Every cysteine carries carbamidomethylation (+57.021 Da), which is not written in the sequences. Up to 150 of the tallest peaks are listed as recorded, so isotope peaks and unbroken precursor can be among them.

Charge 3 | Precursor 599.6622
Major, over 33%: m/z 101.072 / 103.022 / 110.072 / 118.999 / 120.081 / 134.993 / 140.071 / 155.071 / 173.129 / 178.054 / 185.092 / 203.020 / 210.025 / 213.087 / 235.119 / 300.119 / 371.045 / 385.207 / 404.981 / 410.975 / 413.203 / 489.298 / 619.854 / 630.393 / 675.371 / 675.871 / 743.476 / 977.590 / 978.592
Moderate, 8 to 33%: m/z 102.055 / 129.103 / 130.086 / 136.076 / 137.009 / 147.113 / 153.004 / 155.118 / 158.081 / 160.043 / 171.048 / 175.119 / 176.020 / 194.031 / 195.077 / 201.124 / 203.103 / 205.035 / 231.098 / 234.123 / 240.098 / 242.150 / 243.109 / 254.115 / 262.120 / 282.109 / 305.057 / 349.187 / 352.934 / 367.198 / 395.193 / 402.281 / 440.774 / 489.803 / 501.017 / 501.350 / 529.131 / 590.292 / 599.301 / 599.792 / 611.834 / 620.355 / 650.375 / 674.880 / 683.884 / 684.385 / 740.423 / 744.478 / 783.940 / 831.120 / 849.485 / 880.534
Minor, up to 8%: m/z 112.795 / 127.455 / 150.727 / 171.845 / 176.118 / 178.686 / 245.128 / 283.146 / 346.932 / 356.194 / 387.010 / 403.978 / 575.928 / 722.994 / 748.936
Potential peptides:
1. ETSLQNFPHIEVVRK (0.99)
Formula: C80H129N23O24; Monoisotopic mass: 1795.9581 Da; Error: +3.7 ppm; Source protein: DNA endonuclease RBBP8 (RBBP8, Q99708); Taxon: Homo sapiens; Observed mass: 1795.965 Da; Residues whose order the peaks leave open: E1-T2, N6-F7, V13-R14
Interpreted peaks:
m/z 101.07: Imm-Q
m/z 102.06: a1
m/z 110.07: Imm-H
m/z 120.08: Imm-F
m/z 129.10: y1-H2O
m/z 130.09: y1-NH3
m/z 147.11: y1
m/z 203.10: a2
m/z 213.09: b2-H2O
m/z 231.10: b2
m/z 300.12: b3-H2O
m/z 356.19: int(LQN)
m/z 402.28: y3
m/z 413.20: b4-H2O
m/z 440.77: y7^2+
m/z 489.30: y8^2+
m/z 489.80: y8^2+ isotope
m/z 501.35: y4
m/z 619.85: y10^2+
m/z 620.36: y10^2+ isotope
m/z 630.39: y5
m/z 674.88: y11-H2O^2+
m/z 675.37: y11-NH3^2+
m/z 675.87: y11-NH3^2+ isotope
m/z 683.88: y11^2+
m/z 740.42: y12^2+
m/z 743.48: y6
m/z 744.48: y6 isotope
m/z 783.94: y13^2+
m/z 880.53: y7
m/z 977.59: y8
m/z 978.59: y8 isotope

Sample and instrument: Sample species: Homo sapiens. The digest was prepared with trypsin. Fragmentation: HCD.